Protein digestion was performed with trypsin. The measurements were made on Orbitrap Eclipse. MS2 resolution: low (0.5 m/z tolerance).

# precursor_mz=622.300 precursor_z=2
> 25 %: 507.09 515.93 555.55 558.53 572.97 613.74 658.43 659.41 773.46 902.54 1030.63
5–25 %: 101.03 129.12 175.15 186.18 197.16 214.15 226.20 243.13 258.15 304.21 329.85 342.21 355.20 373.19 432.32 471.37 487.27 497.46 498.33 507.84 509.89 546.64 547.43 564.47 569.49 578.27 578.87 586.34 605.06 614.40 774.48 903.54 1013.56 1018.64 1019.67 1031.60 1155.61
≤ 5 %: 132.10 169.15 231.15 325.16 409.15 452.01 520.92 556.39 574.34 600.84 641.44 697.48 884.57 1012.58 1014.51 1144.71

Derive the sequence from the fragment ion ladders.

A neutral mass of 1242.585 Da follows from the precursor at m/z 622.300 with charge 2+.

From the C-terminus, the y series, with water plus one proton (19.018) as its origin:
y1 175.15: +156.13 = R
y2 304.21: +129.06 = E
y3 432.32: +128.11 = K/Q
y5 658.43: +226.11 = a gap that fits E + P, or L/I + L/I (order open)
y6 773.46: +115.03 = D
y7 902.54: +129.08 = E
y8 1030.63: +128.09 = K/Q
y9 1144.71: +114.08 = N
How far from the last y ion to MH+? 98.88 = V

b ions: N-terminus first, starting mass one proton (1.007):
b2 214.15: +213.14 = a gap that fits G + R, or N + V (order open)
b3 342.21: +128.06 = K/Q
b4 471.37: +129.16 = E
b5 586.34: +114.97 = D

Sequence with mass gaps: VN(K/Q)ED{226.11}(K/Q)ER.

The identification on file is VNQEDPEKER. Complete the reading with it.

226.11: PE, 226.095 by calculation
Total: 1242.584 Da calculated, 1242.585 Da from the precursor.

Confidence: 0.99
Peaks accounted for: {"175.15": "y1", "186.18": "a2", "197.16": "b2-NH3", "214.15": "b2", "304.21": "y2", "325.16": "b3-NH3", "329.85": "y5(2+)", "342.21": "b3", "432.32": "y3", "452.01": "y7(2+)", "471.37": "b4", "507.09": "y8-H2O(2+)", "515.93": "y8(2+)", "572.97": "y9(2+)", "586.34": "b5", "613.74": "precursor-H2O(2+)", "641.44": "y5-NH3", "658.43": "y5", "659.41": "y5 13C", "773.46": "y6", "774.48": "y6 13C", "884.57": "y7-H2O", "902.54": "y7", "903.54": "y7 13C", "1012.58": "y8-H2O", "1013.56": "y8-NH3", "1014.51": "y8-NH3 13C", "1030.63": "y8", "1031.60": "y8 13C", "1144.71": "y9"}